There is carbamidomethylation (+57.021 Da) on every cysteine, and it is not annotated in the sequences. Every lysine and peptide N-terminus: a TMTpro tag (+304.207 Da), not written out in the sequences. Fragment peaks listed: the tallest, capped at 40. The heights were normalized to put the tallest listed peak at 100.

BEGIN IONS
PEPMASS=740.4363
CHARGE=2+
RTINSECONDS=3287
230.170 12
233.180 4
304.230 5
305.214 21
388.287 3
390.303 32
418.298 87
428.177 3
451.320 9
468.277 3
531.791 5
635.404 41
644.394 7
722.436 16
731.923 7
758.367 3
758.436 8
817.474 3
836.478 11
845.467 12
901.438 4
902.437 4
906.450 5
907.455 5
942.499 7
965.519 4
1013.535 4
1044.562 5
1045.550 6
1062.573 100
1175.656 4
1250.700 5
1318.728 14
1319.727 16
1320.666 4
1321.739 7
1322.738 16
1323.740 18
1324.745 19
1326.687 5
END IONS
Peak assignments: 305.21 [intact tag], 390.30 [a(1)], 418.30 [b(1)], 428.18 [int. PENS], 451.32 [y(1)], 531.79 [y(7) 2+], 635.40 [y(3)], 644.39 [b(3)], 722.44 [y(4)], 731.92 [precursor-NH3 2+], 758.44 [b(4)], 817.47 [a(5)], 836.48 [y(5)], 845.47 [b(5)], 965.52 [y(6)], 1044.56 [y(7)-H2O], 1045.55 [y(7)-NH3], 1062.57 [y(7)]
Rank 1: LPENSPSK 99%
Formula: C53[13C]14H112N12[15N]4O20
Share of listed intensity explained: 70%
Organism: Homo sapiens

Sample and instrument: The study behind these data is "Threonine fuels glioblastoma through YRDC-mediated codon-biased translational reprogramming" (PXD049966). The sample comes from Homo sapiens. Recorded for this sample: strain: GSC456; material: glioblastoma stem cells; health: glioblastoma; fraction: 04. The proteins had been digested by trypsin. The spectra come from Orbitrap Fusion Lumos, and fragmentation was by HCD.